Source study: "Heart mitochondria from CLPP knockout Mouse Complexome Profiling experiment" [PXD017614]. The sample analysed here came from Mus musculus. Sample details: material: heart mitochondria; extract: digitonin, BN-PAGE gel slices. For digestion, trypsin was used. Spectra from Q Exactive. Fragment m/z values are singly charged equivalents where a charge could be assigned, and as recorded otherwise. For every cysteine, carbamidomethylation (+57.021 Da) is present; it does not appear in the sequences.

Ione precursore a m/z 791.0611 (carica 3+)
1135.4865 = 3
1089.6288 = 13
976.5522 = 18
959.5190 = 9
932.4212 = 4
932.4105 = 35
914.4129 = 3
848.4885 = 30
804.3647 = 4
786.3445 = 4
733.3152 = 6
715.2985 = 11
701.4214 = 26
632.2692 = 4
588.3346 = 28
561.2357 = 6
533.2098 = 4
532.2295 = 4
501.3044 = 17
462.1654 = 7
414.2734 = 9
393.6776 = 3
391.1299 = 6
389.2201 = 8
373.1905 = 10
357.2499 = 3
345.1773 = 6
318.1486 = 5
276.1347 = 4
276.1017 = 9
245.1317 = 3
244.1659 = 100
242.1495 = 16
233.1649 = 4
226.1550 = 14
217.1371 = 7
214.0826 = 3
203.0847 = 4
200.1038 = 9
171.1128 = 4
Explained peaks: 501.30 = y5 | 588.33 = y6 +S | 532.23 = b8++ | 242.15 = y5-H2O++
Possible peptides:
- NMRVWDCTWPAPLGVSPGTVK (60%)